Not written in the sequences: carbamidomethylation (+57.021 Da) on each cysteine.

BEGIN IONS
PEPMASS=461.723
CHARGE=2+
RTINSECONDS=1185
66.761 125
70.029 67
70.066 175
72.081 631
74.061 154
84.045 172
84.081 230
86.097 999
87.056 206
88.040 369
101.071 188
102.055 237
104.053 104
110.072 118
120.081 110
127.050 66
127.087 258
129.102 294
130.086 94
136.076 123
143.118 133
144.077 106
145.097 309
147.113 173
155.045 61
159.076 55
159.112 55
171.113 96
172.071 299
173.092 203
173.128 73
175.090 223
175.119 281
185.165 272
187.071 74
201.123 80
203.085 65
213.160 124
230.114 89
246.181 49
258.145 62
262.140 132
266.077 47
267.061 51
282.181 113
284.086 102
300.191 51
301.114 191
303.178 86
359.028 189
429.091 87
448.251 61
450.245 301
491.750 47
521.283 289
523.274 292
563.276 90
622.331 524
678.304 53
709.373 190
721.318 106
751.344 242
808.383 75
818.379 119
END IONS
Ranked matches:
1. NGETAFQR | 0.99
Molecular formula: C38H59N13O14
Theoretical neutral mass: 921.4304 Da
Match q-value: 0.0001
Species: Giardia intestinalis
Precursor neutral mass: 921.431 Da
Stretches of unproven order: N1-G2
Peaks accounted for: T immonium = 74.061, E-H2O immonium = 84.045, a1 = 87.056, Q immonium = 101.071, E immonium = 102.055, F immonium = 120.081, a2 = 144.077, b2-NH3 = 155.045, b2 = 172.071, y1 = 175.119, b3-NH3 = 284.086, b3 = 301.114, y2 = 303.178, y3 = 450.245, y4 = 521.283, y5 = 622.331

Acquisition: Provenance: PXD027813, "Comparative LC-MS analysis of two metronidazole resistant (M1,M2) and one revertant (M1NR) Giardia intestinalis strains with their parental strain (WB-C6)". Organism of origin: Giardia lamblia ATCC 50803. Recorded for this sample: material: trophozoite cells; medium: TYI-S-33; strain: WB-C6; genotype: parental, metronidazole sensitive. The peptides come from proteins digested with trypsin. Acquired on Q Exactive Plus with HCD.